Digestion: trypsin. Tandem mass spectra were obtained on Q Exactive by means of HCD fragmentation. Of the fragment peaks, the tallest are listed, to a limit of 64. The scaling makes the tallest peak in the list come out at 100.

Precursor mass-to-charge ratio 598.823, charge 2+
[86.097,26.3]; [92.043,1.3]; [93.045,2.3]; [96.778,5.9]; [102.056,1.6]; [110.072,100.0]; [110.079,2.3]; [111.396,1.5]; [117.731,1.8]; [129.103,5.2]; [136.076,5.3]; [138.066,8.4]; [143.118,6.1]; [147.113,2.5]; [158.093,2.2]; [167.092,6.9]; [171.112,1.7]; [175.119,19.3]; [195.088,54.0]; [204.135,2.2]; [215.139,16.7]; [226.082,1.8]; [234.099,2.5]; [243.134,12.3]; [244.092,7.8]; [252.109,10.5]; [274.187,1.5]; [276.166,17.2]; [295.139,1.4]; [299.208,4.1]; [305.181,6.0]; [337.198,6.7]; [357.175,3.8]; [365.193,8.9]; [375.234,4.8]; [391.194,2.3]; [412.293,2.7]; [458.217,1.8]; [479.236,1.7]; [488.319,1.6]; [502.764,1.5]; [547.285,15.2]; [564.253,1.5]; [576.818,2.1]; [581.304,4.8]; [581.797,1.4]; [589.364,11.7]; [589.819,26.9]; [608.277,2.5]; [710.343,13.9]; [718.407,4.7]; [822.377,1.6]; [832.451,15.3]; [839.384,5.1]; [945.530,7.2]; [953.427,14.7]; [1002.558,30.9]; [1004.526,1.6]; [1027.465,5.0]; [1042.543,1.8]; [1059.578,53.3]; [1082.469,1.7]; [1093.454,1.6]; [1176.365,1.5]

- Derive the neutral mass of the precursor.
  That works out to 1195.631 Da: (m/z − 1.00728) × 2.

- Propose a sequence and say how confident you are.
  * HGGLNETITVR, 0.99

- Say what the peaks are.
  110.072 = imm. H, 195.088 = b2, 1059.578 = y10, 1002.558 = y9, 589.819 = parent-H2O^2, 86.097 = imm. L/I, 175.119 = y1, 215.139 = int. TI, 832.451 = y7, 589.364 = y5, 252.109 = b3, 365.193 = b4, 244.092 = int. NE, 945.530 = y8, 167.092 = a2, 337.198 = a4, 143.118 = int. GL-CO, 375.234 = y3, 718.407 = y6, 357.175 = int. LNE, 234.099 = b3-H2O, 608.277 = b6, 158.093 = y1-NH3, 458.217 = int. LNET, 226.082 = int. NE-H2O, 1042.543 = y10-NH3, 171.112 = int. GL, 479.236 = b5, 488.319 = y4, 102.056 = imm. E, 274.187 = y2, 502.764 = b10-H2O^2

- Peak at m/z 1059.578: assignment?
  The ion at m/z 1059.578 is y10, corresponding to the last 10 residues (GGLNETITVR), charge 1+.

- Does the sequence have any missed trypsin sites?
  The peptide contains none.

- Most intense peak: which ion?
  That peak, m/z 110.072, is imm. H: the immonium ion of histidine.

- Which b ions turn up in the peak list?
  b2, b3, b4, b5 and b6.